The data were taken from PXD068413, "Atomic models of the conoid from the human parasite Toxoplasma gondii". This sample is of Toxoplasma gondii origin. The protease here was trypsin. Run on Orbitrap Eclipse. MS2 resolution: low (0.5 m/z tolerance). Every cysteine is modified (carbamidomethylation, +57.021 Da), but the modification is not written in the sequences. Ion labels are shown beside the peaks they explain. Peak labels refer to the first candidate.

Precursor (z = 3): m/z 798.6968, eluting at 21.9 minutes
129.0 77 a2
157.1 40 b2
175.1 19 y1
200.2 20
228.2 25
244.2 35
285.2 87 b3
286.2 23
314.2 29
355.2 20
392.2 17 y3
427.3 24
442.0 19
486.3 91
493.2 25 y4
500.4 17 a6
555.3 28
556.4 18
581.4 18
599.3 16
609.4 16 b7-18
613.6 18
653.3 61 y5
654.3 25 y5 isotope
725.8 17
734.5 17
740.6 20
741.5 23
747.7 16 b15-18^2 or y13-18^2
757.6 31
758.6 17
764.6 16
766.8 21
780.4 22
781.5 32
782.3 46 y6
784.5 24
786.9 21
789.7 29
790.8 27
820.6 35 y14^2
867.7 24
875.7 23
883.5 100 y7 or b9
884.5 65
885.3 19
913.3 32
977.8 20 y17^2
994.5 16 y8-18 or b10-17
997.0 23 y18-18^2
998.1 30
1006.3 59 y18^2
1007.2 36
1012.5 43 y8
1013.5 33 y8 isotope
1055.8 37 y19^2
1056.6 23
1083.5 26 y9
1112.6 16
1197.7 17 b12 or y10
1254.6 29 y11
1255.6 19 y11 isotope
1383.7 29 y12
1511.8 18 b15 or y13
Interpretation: GVQVGSVQKQEGNAETECTGCR
Conf.: almost certain, 99%
Not ruled out: none found
Modified residues: only the fixed ones | Elemental formula: C93H156N32O38S2 | Theoretical neutral mass: 2393.0700 Da | Error: -0.6 ppm | Backbone bonds with an ion: 14 of 21 | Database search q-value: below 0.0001 | Organism: Toxoplasma gondii